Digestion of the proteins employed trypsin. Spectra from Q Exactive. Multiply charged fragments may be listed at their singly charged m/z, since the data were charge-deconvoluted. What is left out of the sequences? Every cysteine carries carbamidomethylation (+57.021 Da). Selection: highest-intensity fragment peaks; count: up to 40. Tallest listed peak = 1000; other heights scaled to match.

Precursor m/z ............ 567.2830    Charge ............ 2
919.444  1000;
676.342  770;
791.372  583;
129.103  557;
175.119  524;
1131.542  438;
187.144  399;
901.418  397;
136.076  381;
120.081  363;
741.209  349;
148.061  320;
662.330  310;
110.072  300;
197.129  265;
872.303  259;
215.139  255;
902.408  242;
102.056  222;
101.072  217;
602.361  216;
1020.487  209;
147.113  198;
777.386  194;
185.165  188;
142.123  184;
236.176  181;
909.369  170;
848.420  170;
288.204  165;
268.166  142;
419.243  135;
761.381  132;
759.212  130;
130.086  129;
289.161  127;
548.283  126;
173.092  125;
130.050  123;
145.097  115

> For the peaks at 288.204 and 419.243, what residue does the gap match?
Peak-to-peak difference 131.039; matches methionine (M), residue mass 131.040.

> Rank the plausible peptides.
LTQENEMLR
Chance of being right: 0.99

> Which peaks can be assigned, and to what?
y6 (791.37), y1 (175.12), a2 (187.14), y7-18 (901.42), y5 (662.33), b2-18 (197.13), b2 (215.14), y7-17 (902.41), imm. E (102.06), imm. Q (101.07), y8 (1020.49), y2 (288.20), y3 (419.24), y4 (548.28)